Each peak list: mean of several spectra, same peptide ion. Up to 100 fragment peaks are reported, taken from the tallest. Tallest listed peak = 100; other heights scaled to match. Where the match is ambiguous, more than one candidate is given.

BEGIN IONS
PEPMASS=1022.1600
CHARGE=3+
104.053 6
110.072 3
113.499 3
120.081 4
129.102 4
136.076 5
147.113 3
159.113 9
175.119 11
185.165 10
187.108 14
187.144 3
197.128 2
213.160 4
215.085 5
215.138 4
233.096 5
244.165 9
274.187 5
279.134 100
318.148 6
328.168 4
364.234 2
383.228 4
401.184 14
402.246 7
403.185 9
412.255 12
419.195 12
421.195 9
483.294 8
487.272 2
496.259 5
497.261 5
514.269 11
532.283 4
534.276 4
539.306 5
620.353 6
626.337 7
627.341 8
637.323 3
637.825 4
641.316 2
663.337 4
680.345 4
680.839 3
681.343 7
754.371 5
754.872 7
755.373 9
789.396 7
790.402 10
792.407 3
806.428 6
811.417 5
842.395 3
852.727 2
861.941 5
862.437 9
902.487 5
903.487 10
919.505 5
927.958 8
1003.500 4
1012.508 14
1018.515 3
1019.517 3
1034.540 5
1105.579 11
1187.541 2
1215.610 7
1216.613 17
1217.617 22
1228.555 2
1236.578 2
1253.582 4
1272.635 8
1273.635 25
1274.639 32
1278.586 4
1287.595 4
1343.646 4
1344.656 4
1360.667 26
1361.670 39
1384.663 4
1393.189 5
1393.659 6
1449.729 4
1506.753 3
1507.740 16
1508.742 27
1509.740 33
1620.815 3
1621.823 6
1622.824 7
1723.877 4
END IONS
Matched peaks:
104.05  M immonium
110.07  H immonium
129.10  y1-H2O
136.08  Y immonium
147.11  y1
244.17  y2
412.26  y4
483.29  y5
620.35  y6
789.40  y7-NH3
806.43  y7
902.49  y8-NH3
919.51  y8
1034.54  y9
1105.58  y10
1273.64  y23-H2O++
Hits:
1. E[Glu->pyro-Glu]EYPQSAAIDLRC[Carbamidomethyl]VN[Deamidated]MVADLWHAPAPK, probability 0.85
PTMs: cyclisation to pyroglutamate on E1, carbamidomethylation on C13 and deamidation on N15
Calculated mass: 3063.4583 Da
Explained intensity: 14%
Backbone bonds with an ion: 9 of 26
Order not fixed by the main ion series: E1-V17, P24-A25

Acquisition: The specimen is from Escherichia coli. MS2 fragmentation method: HCD.